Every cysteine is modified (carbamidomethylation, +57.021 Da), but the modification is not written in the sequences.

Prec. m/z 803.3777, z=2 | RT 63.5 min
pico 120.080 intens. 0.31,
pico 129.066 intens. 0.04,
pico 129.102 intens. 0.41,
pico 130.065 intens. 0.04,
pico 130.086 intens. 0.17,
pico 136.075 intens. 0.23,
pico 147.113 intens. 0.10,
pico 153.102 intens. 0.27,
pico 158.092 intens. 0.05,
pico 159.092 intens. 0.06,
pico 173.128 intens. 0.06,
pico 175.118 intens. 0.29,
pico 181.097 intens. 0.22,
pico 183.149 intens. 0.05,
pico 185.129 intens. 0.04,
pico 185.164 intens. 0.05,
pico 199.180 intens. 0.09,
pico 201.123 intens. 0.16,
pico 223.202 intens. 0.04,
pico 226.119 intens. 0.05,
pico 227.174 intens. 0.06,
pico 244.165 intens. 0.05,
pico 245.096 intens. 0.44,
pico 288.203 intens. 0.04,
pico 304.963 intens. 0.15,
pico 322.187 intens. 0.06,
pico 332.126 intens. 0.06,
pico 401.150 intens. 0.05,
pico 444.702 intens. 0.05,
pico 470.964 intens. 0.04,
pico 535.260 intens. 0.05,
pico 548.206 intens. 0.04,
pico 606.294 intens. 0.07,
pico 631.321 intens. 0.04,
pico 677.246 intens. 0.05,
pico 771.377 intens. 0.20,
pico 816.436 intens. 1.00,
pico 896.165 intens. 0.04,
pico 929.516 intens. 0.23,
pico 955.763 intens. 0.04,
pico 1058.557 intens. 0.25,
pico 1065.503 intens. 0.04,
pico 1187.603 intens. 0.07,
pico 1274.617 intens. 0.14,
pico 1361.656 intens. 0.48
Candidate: PM[Oxidation]SSEELPLASSWR
How sure: 95%
Modified residues: oxidation on M2
Elemental formula: C69H108N18O24S
Theoretical neutral mass: 1604.7505 Da
Mass error: -6.0 ppm
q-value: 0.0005
Protein's organism: Mus musculus
Precursor neutral mass: 1604.741 Da
Order not shown by the fragments: P1-M2, P8-L9, S11-W13
Labelled peaks: 158.092 y1-NH3, 159.092 W immonium, 175.118 y1, 181.097 b2-CH4SO, 185.129 internal LA, 245.096 b2, 332.126 b3, 401.150 b4-H2O, 535.260 y4, 548.206 b5, 606.294 y5, 677.246 b6, 771.377 p-CH4SO(2+), 816.436 y7, 929.516 y8, 1058.557 y9, 1187.603 y10, 1274.617 y11, 1361.656 y12

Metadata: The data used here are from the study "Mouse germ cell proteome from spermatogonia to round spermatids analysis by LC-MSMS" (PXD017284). Material from Mus musculus was analysed. Sample details: material: male germ cells; fraction: fraction 3. The proteins underwent trypsin digestion. Fragmentation by HCD; spectra measured on Q Exactive HF.